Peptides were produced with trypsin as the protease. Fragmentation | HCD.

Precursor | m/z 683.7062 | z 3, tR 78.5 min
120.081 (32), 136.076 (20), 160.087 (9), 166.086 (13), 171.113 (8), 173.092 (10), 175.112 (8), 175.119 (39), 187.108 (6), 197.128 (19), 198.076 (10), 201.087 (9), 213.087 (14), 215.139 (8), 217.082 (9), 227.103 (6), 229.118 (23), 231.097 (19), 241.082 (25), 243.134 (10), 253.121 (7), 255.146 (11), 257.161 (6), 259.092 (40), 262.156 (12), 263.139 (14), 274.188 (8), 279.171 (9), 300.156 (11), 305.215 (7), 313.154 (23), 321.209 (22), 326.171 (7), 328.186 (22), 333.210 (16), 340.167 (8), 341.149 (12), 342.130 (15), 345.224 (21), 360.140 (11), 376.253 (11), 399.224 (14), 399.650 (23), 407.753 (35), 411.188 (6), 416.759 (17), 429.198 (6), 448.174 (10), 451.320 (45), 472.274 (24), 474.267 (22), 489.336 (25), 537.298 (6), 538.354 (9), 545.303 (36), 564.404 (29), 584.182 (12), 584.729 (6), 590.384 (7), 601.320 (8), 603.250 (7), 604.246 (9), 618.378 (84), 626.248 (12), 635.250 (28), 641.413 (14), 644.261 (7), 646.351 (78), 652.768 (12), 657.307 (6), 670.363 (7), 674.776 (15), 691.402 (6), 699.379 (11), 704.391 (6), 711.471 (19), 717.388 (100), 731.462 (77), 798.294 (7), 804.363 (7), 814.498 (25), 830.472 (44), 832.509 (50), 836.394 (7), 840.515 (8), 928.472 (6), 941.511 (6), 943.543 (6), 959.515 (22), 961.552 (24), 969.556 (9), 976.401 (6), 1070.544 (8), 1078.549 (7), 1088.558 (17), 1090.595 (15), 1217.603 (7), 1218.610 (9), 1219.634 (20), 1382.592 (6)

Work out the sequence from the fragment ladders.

With m/z 683.7062 and charge 3+, the precursor has a neutral mass of 2048.097 Da.

y ions: C-terminus first, starting mass water plus a proton (19.018):
y1 175.119: +156.101 = R
y2 274.188: +99.069 = V
y3 345.224: +71.036 = A
y4 474.267: +129.043 = E
y5 545.303: +71.036 = A
y6 646.351: +101.048 = T
y7 717.388: +71.037 = A
y8 830.472: +113.084 = L/I
y9 959.515: +129.043 = E
y10 1088.558: +129.043 = E
y11 1217.603: +129.045 = E
MH+ exceeds the last y ion by 831.50, corresponding to an unresolved gap

With a proton (1.007) as the starting point, the b ladder from the N-terminus reads:
b1 376.253: +375.246 = A with the terminal +304.21
b2 489.336: +113.083 = L/I
b3 618.378: +129.042 = E
b4 731.462: +113.084 = L/I
b5 832.509: +101.047 = T
b6 961.552: +129.043 = E
b7 1090.595: +129.043 = E
b8 1219.634: +129.039 = E

Peptide: [+304.2071]-ALELTEEELATAEAVR | calculated mass: 2048.096 Da. These steps cannot tell L from I.

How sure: 99%
Fragment assignments: 175.12 y1; 274.19 y2; 345.22 y3; 474.27 y4; 545.30 y5; 646.35 y6; 717.39 y7; 830.47 y8; 959.52 y9; 1088.56 y10; 1217.60 y11; 376.25 b1; 489.34 b2; 618.38 b3; 731.46 b4; 832.51 b5; 961.55 b6; 1090.60 b7; 1219.63 b8; 257.16 y2-NH3; 699.38 y7-H2O; 941.51 y9-H2O; 1070.54 y10-H2O; 814.50 b5-H2O; 943.54 b6-H2O; 590.38 a3; 171.11 AV internal; 173.09 AT internal; 197.13 LT-H2O internal; 201.09 AE internal; 213.09 TE-H2O internal; 215.14 LT internal; 231.10 TE internal; 241.08 EE-H2O internal; 243.13 LE internal; 259.09 EE internal; 300.16 EAV internal; 342.13 TEE-H2O internal; 360.14 TEE internal; 305.22 intact tag; 1218.61 y11 isotope